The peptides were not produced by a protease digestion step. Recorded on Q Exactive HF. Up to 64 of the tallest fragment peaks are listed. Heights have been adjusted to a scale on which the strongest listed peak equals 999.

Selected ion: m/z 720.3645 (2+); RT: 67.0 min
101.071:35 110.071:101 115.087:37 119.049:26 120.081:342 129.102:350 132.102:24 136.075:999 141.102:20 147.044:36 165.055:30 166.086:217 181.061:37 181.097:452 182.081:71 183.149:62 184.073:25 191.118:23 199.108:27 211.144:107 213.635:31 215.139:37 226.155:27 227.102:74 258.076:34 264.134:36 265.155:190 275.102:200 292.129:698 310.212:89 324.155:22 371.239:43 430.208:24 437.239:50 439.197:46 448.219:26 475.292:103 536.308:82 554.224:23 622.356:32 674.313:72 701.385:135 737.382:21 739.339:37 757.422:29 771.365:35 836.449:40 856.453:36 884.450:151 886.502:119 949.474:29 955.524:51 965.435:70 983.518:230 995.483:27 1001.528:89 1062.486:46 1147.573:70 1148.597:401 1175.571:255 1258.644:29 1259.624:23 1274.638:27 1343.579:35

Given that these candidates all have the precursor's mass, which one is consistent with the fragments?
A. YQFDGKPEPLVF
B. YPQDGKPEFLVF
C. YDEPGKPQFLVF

Option A, YQFDGKPEPLVF. Compare the matched b and y ions: 15 for A, 5 for B and 5 for C.

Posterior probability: 0.99
Fragment assignments:
ion	m/z
immonium Q	101.071
immonium F	120.081
immonium Y	136.075
y1	166.086
int. PL-CO	183.149
int. PE-CO	199.108
int. PL	211.144
int. KP	226.155
int. PE	227.102
a2	264.134
y2	265.155
b2-NH3	275.102
b2	292.129
int. PLV	310.212
int. PEP	324.155
int. PEPL	437.239
b3	439.197
int. FDGK	448.219
y4	475.292
int. PEPLV	536.308
b4	554.224
y6	701.385
b6	739.339
y8	886.502
b8	965.435
y9-H2O	983.518
y9	1001.528
b9	1062.486
a10	1147.573
y10	1148.597
b10	1175.571
y11-H2O	1258.644
y11-NH3	1259.624
b11	1274.638